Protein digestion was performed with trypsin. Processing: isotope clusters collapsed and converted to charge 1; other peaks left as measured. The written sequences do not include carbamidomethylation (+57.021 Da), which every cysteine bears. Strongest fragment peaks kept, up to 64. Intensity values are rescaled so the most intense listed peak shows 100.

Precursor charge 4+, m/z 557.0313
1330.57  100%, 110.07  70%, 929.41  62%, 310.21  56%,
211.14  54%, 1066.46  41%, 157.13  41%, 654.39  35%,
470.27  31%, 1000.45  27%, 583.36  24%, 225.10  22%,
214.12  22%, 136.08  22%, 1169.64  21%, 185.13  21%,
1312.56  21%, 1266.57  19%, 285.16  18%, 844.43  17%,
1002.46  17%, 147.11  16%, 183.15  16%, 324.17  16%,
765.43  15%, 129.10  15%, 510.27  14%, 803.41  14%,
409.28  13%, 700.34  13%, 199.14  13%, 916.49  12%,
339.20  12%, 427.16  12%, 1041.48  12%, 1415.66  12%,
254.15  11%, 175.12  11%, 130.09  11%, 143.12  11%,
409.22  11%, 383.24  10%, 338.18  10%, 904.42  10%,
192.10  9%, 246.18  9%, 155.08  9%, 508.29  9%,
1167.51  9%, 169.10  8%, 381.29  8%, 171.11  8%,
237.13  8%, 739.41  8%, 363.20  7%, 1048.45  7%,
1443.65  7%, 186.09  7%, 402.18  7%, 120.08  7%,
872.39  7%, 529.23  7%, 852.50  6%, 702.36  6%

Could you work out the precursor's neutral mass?
By the relation M = (m/z − 1.00728) × 4, M is 2224.096 Da.

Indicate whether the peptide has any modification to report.
Yes. Reportable: oxidation on M5.

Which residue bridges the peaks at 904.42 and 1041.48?
Subtraction gives 137.06, which matches the residue mass of histidine (H) (137.06).

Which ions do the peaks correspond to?
110.07 [H immonium] | 129.10 [y1-H2O] | 130.09 [y1-NH3] | 136.08 [Y immonium] | 147.11 [y1] | 246.18 [y2] | 324.17 [SHV internal] | 338.18 [LHS internal] | 383.24 [y3] | 402.18 [b3] | 409.22 [ALSH internal] | 427.16 [HSSD internal] | 470.27 [y4] | 583.36 [y5] | 654.39 [y6] | 765.43 [y7-NH3] | 904.42 [b7] | 1041.48 [b8] | 1266.57 [b11-CH4SO] | 1312.56 [b11-H2O] | 1330.57 [b11] | 1415.66 [a12] | 1443.65 [b12]

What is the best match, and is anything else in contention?
1) YTHEM[Oxidation]ILHSSDIQALSHVK (prob. 0.99)

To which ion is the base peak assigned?
The peak at m/z 1330.57 is the ion b11, which here means the first 11 residues (YTHEMILHSSD), charge 1+.